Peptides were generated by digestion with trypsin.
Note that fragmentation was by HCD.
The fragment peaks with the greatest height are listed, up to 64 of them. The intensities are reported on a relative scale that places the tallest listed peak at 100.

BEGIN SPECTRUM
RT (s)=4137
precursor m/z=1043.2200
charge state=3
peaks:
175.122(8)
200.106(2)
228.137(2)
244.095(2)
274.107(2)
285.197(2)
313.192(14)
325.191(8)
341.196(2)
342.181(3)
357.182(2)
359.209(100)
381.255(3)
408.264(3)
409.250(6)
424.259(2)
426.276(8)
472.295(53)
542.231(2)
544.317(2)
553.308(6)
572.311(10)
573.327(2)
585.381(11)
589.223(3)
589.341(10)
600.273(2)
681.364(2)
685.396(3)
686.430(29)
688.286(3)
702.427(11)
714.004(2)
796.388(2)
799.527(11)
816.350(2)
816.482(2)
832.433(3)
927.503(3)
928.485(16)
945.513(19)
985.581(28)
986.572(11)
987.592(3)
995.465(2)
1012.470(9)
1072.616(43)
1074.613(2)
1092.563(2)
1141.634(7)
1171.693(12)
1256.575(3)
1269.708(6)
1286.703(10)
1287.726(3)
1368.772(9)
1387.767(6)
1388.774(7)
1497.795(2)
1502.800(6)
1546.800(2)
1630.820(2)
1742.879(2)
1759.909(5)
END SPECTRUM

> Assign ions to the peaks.
175.122 y1, 200.106 b2, 228.137 y4-17^2, 244.095 int(NE), 274.107 int(SGE), 285.197 a3, 313.192 b3, 325.191 int(PVQ), 341.196 y3-18, 342.181 y3-17, 357.182 int(LNE), 359.209 y3, 408.264 b4-18, 409.250 b4-17, 424.259 int(PVQV), 426.276 b4, 472.295 y4, 553.308 int(PVQVE), 572.311 b5-17, 585.381 y5, 589.341 b5, 681.364 int(PVQVEQ), 685.396 b6-17, 686.430 y6, 702.427 b6, 799.527 y7, 816.482 b7, 927.503 b8-18, 928.485 b8-17, 945.513 b8, 985.581 y9, 1072.616 y10, 1141.634 b10, 1171.693 y11, 1269.708 b11, 1286.703 y12, 1368.772 b12, 1387.767 y13, 1388.774 y13 M+1, 1497.795 b13, 1502.800 y14, 1742.879 y16-17, 1759.909 y16

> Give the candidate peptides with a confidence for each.
QALLYLNEPVQVEQDTDVSGEITLLPSR
Probability: 0.99
Other possibilities: nothing close

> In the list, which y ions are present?
y1, y3, y4, y5, y6, y7, y9, y10, y11, y12, y13, y14 and y16.

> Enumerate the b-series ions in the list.
b2, b3, b4, b5, b6, b7, b8, b10, b11, b12 and b13.

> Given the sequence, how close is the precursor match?
Expected m/z 1043.2101; deviation +9.5 ppm.